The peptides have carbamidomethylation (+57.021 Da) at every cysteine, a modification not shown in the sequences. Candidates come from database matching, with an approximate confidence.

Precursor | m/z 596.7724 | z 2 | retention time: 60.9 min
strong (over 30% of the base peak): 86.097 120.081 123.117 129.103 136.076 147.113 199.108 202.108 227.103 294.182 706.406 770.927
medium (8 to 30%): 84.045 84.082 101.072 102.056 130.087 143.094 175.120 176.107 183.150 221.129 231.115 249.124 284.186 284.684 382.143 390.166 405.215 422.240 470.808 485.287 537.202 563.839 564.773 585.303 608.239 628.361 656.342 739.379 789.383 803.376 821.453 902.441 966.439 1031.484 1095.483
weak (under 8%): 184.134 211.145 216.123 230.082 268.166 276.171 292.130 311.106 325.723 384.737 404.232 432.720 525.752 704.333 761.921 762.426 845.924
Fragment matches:
ion	m/z
y1+	147.11
y2+	294.18
y3+	422.24
y4+	585.30
y5+	656.34
y6+	803.38
y7+	966.44
y8+	1095.48
b2+	227.10
b3+	390.17
b4+	537.20
b5+	608.24
y1-H2O+	129.10
y1-NH3+	130.09
y2-H2O+	276.17
y3-H2O+	404.23
y3-NH3+	405.22
y6-CH4SO+	739.38
y7-CH4SO+	902.44
y8-CH4SO+	1031.48
a2+	199.11
prec-CH4SO++	564.77
internal-YQ	292.13
internal-YM(ox)	311.11
internal-YM(ox)A	382.14
imm E-H2O	84.05
imm K-NH3	84.08
imm Q	101.07
imm E	102.06
imm F	120.08
imm Y	136.08
Candidate: PEYM(ox)AYQFK 99%
Modifications: oxidation on M4
Monoisotopic mass: 1191.5270 Da
Bonds covered: 8 of 8
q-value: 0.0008
Protein: Glyceraldehyde-3-phosphate dehydrogenase (GAP, D7FSU9)
Protein positions: 81-89
Protein's organism: Ectocarpus siliculosus
Cleavage: one end was not made by the enzyme

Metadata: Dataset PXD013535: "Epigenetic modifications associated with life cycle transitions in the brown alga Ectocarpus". This sample is of Ectocarpus siliculosus origin. The sample: strain: Ec32; material: histones from isolated nuclei; extract: acid-extracted histones, SDS-PAGE gel band, protease digest. Digestion protease: trypsin. MS/MS on Q Exactive HF-X, fragmentation by HCD.